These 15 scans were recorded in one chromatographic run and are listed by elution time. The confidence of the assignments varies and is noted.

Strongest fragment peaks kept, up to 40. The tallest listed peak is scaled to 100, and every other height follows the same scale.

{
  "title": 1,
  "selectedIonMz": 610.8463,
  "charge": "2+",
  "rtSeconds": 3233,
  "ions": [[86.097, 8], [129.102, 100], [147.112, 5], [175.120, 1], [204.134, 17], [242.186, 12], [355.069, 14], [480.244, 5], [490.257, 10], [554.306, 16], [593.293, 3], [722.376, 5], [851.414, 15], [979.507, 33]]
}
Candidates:
1. LKKELEFEGK - 99%
Calculated monoisotopic mass: 1219.6812 Da | Source protein: Transcriptional regulator MvaT, P16 subunit (PP_1366, Q88N50) | Location: 30-39
Peak labels: 129.10 is y1-H2O; 979.51 is y8; 204.13 is y2; 554.31 is y9++; 851.41 is y7; 242.19 is b2; 490.26 is y8++; 86.10 is L/I immonium; 147.11 is y1; 480.24 is y4; 722.38 is y6

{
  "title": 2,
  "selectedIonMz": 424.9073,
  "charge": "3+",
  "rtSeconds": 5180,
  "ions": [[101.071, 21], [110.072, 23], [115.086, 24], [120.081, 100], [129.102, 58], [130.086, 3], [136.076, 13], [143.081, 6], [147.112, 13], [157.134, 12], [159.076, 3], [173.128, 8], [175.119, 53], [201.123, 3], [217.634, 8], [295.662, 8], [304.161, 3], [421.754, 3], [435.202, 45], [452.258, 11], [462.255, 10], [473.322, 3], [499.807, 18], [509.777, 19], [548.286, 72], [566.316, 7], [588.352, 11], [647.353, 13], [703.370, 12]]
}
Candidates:
1. QKIQQVLMER - 99%
Calculated monoisotopic mass: 1271.7020 Da | Source protein: NAD-specific glutamate dehydrogenase (gdhB, Q88L55) | Location: 436-445
Peak labels: 120.08 is b2-H2O++; 548.29 is y4; 175.12 is y1; 435.20 is y3; 101.07 is a1; 647.35 is y5; 304.16 is y2

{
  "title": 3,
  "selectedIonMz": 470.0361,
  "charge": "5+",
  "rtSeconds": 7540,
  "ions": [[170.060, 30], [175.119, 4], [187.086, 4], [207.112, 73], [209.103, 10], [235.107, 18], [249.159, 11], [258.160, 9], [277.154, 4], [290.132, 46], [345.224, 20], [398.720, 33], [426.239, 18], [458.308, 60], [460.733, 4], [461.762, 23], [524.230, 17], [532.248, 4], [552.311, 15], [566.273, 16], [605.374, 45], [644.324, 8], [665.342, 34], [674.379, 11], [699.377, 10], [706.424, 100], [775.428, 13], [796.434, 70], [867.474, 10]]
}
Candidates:
1. MWVNTYHEIPAHAPFGGYKK - 60%
Peak labels: 796.43 is y7; 290.13 is a2; 398.72 is y7++; 552.31 is y5; 867.47 is y8; 699.38 is y6
Another precursor seems to contribute: AYTFIAVR (2+, m/z 470.77): 175.12 is y1; 235.11 is b2; 345.22 is y3; 458.31 is y4; 605.37 is y5; 706.42 is y6

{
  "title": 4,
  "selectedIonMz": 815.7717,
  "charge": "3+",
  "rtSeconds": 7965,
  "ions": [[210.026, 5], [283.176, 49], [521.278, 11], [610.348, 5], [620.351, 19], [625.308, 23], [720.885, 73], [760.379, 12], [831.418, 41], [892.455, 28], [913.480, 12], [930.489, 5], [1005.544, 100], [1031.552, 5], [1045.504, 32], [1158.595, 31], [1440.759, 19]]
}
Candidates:
1. LAQAHVSQGLPGKLDVAALDDAQK - 90%
Calculated monoisotopic mass: 2444.3023 Da | Source protein: Leucine--tRNA ligase (leuS, Q88DN1) | Location: 684-707
Peak labels: 1005.54 is b10; 720.89 is y14++; 283.18 is internal PGK; 831.42 is y8; 1045.50 is y10; 1158.60 is y11; 892.46 is b9; 620.35 is b6; 1440.76 is y14; 913.48 is y18++; 760.38 is y7; 521.28 is b5; 1031.55 is y20++; 930.49 is y9

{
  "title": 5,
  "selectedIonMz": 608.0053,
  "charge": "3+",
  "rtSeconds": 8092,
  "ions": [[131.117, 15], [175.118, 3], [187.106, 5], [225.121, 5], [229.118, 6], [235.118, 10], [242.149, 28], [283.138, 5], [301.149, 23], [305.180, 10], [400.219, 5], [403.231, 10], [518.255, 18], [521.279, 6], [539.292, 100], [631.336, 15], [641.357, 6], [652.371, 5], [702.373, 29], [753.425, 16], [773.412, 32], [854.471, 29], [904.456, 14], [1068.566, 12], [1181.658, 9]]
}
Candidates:
1. LQNSVVIDVTTIPHTGK - 99%
Calculated monoisotopic mass: 1820.9996 Da | Source protein: Transcription elongation factor GreA (greA, Q88DU7) | Location: 71-87
Peak labels: 539.29 is y5; 854.47 is y8; 242.15 is b2; 301.15 is internal NSV; 753.43 is y7; 1068.57 is y10; 235.12 is internal PH; 305.18 is y3; 1181.66 is y11; 229.12 is internal ID; 521.28 is y5-H2O; 641.36 is b6; 187.11 is y2-NH3; 225.12 is b2-NH3; 283.14 is internal NSV-H2O; 400.22 is internal NSVV; 652.37 is y6

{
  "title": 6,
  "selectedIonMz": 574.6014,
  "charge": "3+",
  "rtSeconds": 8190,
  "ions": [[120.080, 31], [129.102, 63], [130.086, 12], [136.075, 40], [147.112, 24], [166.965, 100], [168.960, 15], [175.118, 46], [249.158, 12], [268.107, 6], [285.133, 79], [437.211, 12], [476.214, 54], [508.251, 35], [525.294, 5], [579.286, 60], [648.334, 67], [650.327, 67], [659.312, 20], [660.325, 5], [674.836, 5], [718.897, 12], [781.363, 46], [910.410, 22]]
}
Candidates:
1. EQGVNGQVEMAAAFDR - 90%
Calculated monoisotopic mass: 1720.7839 Da | Source protein: Phosphoribosylformylglycinamidine synthase (purL, Q88P16) | Location: 1051-1066
Peak labels: 650.33 is y6; 579.29 is y5; 781.36 is y7; 175.12 is y1; 508.25 is y4; 120.08 is F immonium; 910.41 is y8; 437.21 is y3

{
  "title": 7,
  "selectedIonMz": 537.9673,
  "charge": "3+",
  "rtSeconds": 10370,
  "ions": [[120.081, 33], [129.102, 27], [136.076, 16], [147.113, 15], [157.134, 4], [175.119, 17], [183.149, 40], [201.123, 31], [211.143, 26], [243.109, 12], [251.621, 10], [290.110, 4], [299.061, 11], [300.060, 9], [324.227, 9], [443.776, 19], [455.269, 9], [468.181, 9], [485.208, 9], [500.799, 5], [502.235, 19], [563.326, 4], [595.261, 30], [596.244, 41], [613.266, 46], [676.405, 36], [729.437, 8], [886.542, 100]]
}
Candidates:
1. QQNNQIPIIMLTAK - 90%
Calculated monoisotopic mass: 1610.8814 Da | Source protein: DNA-binding dual transcriptional regulator OmpR (ompR, Q88R87) | Location: 78-91
Peak labels: 886.54 is y8; 613.27 is b5; 596.24 is b5-NH3; 183.15 is internal IP-CO; 676.41 is y6; 201.12 is y2-NH3; 595.26 is b5-H2O; 129.10 is y1-H2O; 211.14 is internal IP; 443.78 is y8++; 147.11 is y1; 243.11 is internal QN; 468.18 is b4-NH3; 455.27 is internal PIIM; 324.23 is internal IPI; 485.21 is b4; 563.33 is y5

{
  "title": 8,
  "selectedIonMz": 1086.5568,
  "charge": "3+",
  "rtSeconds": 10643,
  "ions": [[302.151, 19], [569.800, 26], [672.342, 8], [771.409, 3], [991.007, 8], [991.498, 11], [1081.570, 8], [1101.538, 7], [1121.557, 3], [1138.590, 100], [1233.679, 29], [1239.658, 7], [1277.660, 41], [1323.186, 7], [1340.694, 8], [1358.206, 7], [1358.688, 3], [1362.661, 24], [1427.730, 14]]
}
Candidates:
1. GMLLQAGAEHLGVPVDELSTTPGNVVHTTTGR - 90%
Calculated monoisotopic mass: 3256.6510 Da | Source protein: Isoquinoline 1-oxidoreductase, beta subunit (PP_3622, Q88GU5) | Location: 152-183
Peak labels: 1138.59 is y11; 1277.66 is b13; 569.80 is y11++; 302.15 is b3; 1427.73 is y14; 672.34 is y6; 1340.69 is y13; 991.01 is y19++; 1239.66 is y12; 1358.21 is y27++; 771.41 is y7; 1121.56 is b11

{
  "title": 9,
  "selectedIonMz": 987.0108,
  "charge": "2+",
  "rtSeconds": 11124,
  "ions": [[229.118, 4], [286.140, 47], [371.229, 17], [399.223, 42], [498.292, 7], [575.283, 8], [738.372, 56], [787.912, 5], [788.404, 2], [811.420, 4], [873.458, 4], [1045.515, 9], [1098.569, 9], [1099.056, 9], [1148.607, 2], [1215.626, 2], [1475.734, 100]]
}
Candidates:
1. DLGLVPYGISFHVGSQQR - 90%
Calculated monoisotopic mass: 1972.0167 Da | Source protein: ornithine decarboxylase (speC, Q88PI6) | Location: 175-192
Peak labels: 1475.73 is y13; 738.37 is y13++; 286.14 is b3; 399.22 is b4; 371.23 is a4; 1045.52 is y9; 575.28 is y5; 498.29 is b5; 787.91 is y14++; 229.12 is b2; 811.42 is y7; 1215.63 is y11

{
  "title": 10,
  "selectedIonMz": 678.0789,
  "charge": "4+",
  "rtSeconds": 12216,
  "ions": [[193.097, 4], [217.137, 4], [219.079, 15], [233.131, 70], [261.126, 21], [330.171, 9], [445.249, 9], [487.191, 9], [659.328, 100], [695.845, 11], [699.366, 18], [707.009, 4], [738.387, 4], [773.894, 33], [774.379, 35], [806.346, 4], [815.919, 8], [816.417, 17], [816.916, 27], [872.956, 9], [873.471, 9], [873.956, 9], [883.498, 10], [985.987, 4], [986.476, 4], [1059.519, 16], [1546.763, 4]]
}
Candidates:
1. M(ox)LSMLFETGHPWLTFKDPC(cam)NLR - 55%
Peak labels: 659.33 is y5; 233.13 is a2; 773.89 is y12++; 261.13 is b2; 1059.52 is y17++; 219.08 is internal SM; 445.25 is internal LSML; 330.17 is y5++; 1546.76 is y12; 985.99 is y16++

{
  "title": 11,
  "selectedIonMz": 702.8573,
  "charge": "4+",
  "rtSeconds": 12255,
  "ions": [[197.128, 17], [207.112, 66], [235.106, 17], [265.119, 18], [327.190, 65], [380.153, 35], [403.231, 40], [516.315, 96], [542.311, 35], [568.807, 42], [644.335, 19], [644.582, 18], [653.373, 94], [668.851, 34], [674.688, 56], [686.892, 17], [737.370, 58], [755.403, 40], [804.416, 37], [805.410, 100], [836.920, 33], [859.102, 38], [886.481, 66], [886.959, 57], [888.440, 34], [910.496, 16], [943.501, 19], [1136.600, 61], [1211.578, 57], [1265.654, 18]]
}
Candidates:
1. FSYFLEHIVAQHAEGPSLEHLLDR - 99%
Calculated monoisotopic mass: 2807.4031 Da | Source protein: phosphoglycolate phosphatase (PP_1789, Q88LY7) | Location: 64-87
Peak labels: 516.32 is y4; 653.37 is y5; 207.11 is a2; 327.19 is y5++; 1136.60 is b9; 737.37 is y13++; 674.69 is y18+++; 568.81 is y10++; 755.40 is y20+++; 403.23 is y3; 804.42 is y21+++; 380.15 is b3-H2O; 668.85 is y12++; 836.92 is b14++; 644.34 is y22++++; 1265.65 is y11; 644.58 is y22++++ M+1; 235.11 is b2

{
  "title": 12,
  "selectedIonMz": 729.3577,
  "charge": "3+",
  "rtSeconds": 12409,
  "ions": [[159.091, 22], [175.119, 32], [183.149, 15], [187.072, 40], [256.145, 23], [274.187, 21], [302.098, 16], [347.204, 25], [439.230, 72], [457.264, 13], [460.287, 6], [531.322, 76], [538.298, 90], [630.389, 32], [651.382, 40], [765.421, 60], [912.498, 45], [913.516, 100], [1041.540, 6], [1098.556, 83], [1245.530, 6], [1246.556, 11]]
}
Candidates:
1. VSEQSVESELGEFNLVTYR - 90%
Calculated monoisotopic mass: 2185.0539 Da | Source protein: 3,4-dihydroxy-2-butanone 4-phosphate synthase (ribAB-I, Q88QH7) | Location: 215-233
Peak labels: 538.30 is y4; 1098.56 is y9; 439.23 is y3; 765.42 is y6; 912.50 is y7; 651.38 is y5; 187.07 is internal GE; 175.12 is y1; 1041.54 is y8

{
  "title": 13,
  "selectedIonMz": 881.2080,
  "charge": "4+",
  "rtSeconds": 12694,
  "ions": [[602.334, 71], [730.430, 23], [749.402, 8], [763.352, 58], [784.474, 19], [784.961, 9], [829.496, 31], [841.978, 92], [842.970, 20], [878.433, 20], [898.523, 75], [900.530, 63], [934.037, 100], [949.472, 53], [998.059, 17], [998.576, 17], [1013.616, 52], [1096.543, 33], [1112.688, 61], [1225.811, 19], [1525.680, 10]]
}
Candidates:
1. IQAEHGIETFESNAQAIDGADVIVLAVKPQVMK - 90%
Calculated monoisotopic mass: 3520.8236 Da | Source protein: Pyrroline-5-carboxylate reductase (proC, A0AAW4BPN2) | Location: 45-77
Peak labels: 934.04 is y18++; 841.98 is y16++; 898.52 is y17++; 602.33 is y5; 900.53 is y8; 1112.69 is y10; 1013.62 is y9; 829.50 is y7; 730.43 is y6; 878.43 is b8; 784.47 is y15++; 998.06 is y19++; 749.40 is b7

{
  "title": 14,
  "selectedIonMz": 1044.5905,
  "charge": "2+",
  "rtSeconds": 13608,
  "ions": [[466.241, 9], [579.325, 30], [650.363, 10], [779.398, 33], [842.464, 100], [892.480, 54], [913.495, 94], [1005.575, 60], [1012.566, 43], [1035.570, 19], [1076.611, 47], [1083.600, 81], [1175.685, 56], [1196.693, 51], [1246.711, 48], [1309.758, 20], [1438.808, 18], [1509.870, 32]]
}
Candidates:
1. GLGHTLAELLAVAPAAEVVEK - 90%
Calculated monoisotopic mass: 2087.1627 Da | Source protein: Hydrolase, isochorismatase family (PP_3806, Q88GB8) | Location: 56-76
Peak labels: 842.46 is y8; 913.50 is y9; 1083.60 is y11; 1005.58 is b10; 1175.69 is b12; 892.48 is b9; 1196.69 is y12; 1246.71 is b13; 1076.61 is b11; 1012.57 is y10; 779.40 is b8; 1509.87 is y15; 579.33 is b6; 1309.76 is y13; 1035.57 is precursor-H2O++; 1438.81 is y14; 650.36 is b7; 466.24 is b5

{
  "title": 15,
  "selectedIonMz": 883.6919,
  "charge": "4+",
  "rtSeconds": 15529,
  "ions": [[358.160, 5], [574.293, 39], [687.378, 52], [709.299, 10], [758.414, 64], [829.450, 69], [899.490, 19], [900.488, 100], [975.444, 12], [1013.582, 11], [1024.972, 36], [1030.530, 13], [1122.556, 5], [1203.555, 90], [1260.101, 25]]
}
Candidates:
1. RVSIDQSLMSTDEDDKEVLEDLIAAALNDAVR - 90%
Calculated monoisotopic mass: 3530.7410 Da | Source protein: Nucleoid-associated protein PP_4268 (PP_4268, Q88F31) | Location: 53-84
Peak labels: 900.49 is y9; 1203.56 is b21++; 829.45 is y8; 758.41 is y7; 687.38 is y6; 574.29 is y5; 1024.97 is b18++; 1260.10 is b22++; 899.49 is b8; 1030.53 is b9; 975.44 is b17++; 1013.58 is y10; 358.16 is internal LED

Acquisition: The sample under study is from Pseudomonas putida KT2440. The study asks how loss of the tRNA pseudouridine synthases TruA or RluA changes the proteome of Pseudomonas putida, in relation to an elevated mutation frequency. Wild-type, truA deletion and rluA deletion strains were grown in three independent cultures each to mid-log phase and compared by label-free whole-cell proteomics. Sample details: strain: PaW85 (KT2440 isogenic); material: whole cells; genotype: wild type; medium: M9 glucose + casamino acids; time: mid-log phase. The enzyme used for digestion was trypsin. MS used: LTQ Orbitrap XL.